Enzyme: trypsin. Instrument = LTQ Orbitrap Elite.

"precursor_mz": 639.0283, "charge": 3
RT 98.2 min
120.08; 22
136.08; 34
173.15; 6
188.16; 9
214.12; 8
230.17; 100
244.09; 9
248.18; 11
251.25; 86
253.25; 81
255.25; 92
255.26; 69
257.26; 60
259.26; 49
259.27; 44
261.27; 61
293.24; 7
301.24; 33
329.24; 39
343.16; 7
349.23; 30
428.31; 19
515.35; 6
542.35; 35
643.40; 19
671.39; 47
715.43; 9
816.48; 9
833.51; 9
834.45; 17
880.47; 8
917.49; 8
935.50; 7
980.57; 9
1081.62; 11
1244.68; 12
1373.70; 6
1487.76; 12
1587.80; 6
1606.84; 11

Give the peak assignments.
mz,ion
230.17,whole tag
671.39,b4
329.24,b1
542.35,b3
136.08,Imm-Y
301.24,a1
120.08,Imm-F
643.40,y3-18
428.31,b2
834.45,b5
1487.76,y10
1244.68,y8
1081.62,y7
715.43,y4-17
816.48,y5-17
833.51,y5
980.57,y6
917.49,b6-18
343.16,int(VNE)
935.50,b6
515.35,y2-17

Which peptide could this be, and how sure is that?
[+229.1629]-VVNEYTFTAEK[+229.1629]R (99%)

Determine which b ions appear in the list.
b1, b2, b3, b4, b5 and b6.

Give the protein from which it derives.
Ig-like domain-containing protein (MGAL_10B033035, A0A8B6EE65), residues 75 to 86.